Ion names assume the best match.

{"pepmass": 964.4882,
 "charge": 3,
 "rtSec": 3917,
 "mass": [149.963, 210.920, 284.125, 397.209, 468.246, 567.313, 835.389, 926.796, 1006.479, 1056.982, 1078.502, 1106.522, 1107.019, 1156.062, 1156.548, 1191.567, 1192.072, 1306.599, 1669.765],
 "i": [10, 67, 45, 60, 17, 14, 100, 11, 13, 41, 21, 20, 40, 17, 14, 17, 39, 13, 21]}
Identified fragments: 1078.502 -> y9, 1306.599 -> y11 +LD, 1669.765 -> y14 +PEH, 835.389 -> y14(2+), 1006.479 -> y17(2+) +NID, 1056.982 -> y18(2+) +T, 1106.522 -> y19(2+) +V, 1156.062 -> y20(2+) +V, 1191.567 -> y21(2+) +A, 397.209 -> b4, 284.125 -> PAD internal, 468.246 -> PADIA internal, 567.313 -> PADIAV internal, 1107.019 -> y19(2+)+i, 1192.072 -> y21(2+)+i
Proposed peptide: LPADIAVVTNIDPEHLDHYGNFDAVR, 90%
Chemical formula: C129H195N35O41
Theoretical neutral mass: 2890.4250 Da
Share of listed intensity explained: 82%
Cleavages seen: 9 of 25
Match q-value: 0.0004
From protein: UDP-N-acetylmuramate--L-alanine ligase (murC, Q57C79)
Location: 173-198
Precursor neutral mass: 2890.443 Da
Order taken from the database: L1-D4, N10-D12, P13-H15, L16-D17, H18-R26

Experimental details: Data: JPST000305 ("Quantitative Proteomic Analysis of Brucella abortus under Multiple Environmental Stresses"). The sample under study is from Brucella abortus. Recorded for this sample: strain: 104-M; material: cells. Protein cleavage by trypsin. Analysis was carried out on Q Exactive.